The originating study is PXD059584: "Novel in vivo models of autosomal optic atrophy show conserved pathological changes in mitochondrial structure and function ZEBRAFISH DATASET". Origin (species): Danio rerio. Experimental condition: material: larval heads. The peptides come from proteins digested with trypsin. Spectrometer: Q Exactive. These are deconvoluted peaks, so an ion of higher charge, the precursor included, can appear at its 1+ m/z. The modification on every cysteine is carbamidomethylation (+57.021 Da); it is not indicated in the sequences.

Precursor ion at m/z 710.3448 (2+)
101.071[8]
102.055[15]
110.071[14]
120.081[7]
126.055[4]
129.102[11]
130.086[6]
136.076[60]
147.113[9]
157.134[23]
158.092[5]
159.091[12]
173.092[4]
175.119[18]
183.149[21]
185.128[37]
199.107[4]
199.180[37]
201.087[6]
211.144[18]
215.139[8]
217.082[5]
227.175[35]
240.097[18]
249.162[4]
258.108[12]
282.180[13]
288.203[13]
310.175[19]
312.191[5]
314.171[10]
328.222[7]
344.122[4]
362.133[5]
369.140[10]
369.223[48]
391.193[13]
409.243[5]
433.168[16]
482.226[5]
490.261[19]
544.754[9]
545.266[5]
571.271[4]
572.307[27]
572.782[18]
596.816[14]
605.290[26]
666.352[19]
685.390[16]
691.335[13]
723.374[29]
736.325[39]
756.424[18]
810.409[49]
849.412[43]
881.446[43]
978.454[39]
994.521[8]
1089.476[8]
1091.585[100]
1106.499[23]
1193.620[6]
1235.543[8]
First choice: LAEQELMDVSER
Assignment confidence: secure, 99%
Chemical formula: C58H98N16O23S | Precursor error: +2.7 ppm | Matched intensity: 27% | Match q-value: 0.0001 | Measured neutral mass: 1418.675 Da | Order not fixed by the main ion series: L1-A2, S10-E11
Assignments: 175.12: y1, 391.19: y3, 490.26: y4, 605.29: y5, 736.33: y6, 849.41: y7, 978.45: y8, 185.13: b2, 314.17: b3, 571.27: b5, 158.09: y1-17, 1089.48: y9-17, 544.75: y9-18^2, 157.13: a2, 101.07: Imm-Q, 102.06: Imm-E